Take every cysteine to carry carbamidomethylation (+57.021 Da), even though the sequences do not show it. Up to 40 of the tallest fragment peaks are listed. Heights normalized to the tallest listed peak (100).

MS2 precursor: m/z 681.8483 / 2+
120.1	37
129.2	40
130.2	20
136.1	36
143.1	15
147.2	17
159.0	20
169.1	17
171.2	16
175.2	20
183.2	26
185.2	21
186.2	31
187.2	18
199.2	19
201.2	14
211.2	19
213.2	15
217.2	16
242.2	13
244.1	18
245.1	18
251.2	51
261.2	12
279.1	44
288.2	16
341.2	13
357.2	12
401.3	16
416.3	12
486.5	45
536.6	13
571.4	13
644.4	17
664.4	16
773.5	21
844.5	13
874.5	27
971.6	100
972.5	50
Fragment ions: 136.1 (immonium Y); 175.2 (y1); 251.2 (a2); 261.2 (b2-H2O); 279.1 (b2); 288.2 (y2); 401.3 (y3); 486.5 (y8++); 644.4 (y5); 773.5 (y6); 874.5 (y7); 971.6 (y8); 972.5 (y8 isotope)
Interpretation: DYLPTEQDLLR
P(correct): 0.99
PTMs: none
Monoisotopic mass: 1361.6827 Da
Intensity explained: 48%
Bonds covered: 8 of 10
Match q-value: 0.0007
From protein: Guanine nucleotide-binding protein G(s) subunit alpha (A0A913XWL5)
Location: 171-181

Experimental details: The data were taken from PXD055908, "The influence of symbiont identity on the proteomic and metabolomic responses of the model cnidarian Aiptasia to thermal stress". The biological material was derived from Exaiptasia diaphana. Recorded for this sample: material: host tissue fraction (symbionts removed). Peptides were produced with trypsin as the protease. How were the spectra acquired? On Orbitrap Fusion Lumos, using HCD. MS2 resolution: low (0.5 m/z tolerance).